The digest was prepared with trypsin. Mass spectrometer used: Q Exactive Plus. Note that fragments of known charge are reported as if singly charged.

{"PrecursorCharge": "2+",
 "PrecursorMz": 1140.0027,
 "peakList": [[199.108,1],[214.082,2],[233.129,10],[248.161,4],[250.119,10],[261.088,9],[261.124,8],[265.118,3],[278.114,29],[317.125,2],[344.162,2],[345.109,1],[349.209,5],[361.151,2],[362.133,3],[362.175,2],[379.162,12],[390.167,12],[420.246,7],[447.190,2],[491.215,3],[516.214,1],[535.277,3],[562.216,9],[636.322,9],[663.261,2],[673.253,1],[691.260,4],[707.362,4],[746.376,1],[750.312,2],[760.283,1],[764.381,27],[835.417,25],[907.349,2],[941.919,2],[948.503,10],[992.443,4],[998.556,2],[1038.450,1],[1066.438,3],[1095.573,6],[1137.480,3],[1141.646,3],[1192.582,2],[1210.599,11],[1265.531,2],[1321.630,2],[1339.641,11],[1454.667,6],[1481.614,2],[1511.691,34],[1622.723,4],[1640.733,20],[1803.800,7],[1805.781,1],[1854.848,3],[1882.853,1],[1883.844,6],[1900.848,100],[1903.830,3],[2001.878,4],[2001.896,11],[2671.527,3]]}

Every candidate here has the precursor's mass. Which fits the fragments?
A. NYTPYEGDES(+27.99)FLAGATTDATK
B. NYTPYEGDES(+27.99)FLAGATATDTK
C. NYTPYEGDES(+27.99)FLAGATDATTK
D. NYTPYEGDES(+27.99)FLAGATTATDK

C fits best. For the b and y ions, the match counts are 18 for A, 18 for B, 20 for C and 17 for D.

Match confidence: 90%
Fragment assignments: 199.108 int TP, 233.129 int PY-CO, 248.161 y2, 250.119 a2, 261.088 b2-NH3, 261.124 int PY, 265.118 int YT, 278.114 b2, 344.162 int YTP-H2O, 349.209 y3, 361.151 b3-H2O, 362.133 b3-NH3, 362.175 int YTP, 379.162 b3, 390.167 int PYE, 420.246 y4, 447.190 int PYEG, 491.215 int TPYE, 535.277 y5, 562.216 int PYEGD, 636.322 y6, 691.260 int PYEGDE, 707.362 y7, 746.376 y8-H2O, 750.312 b6-H2O, 764.381 y8, 835.417 y9, 941.919 y18-H2O(2+), 948.503 y10, 992.443 y19-H2O(2+), 1095.573 y11, 1192.582 y12-H2O, 1210.599 y12, 1321.630 y13-H2O, 1339.641 y13, 1454.667 y14, 1511.691 y15, 1622.723 y16-H2O, 1640.733 y16, 1803.800 y17, 1882.853 y18-H2O, 1900.848 y18, 2001.896 y19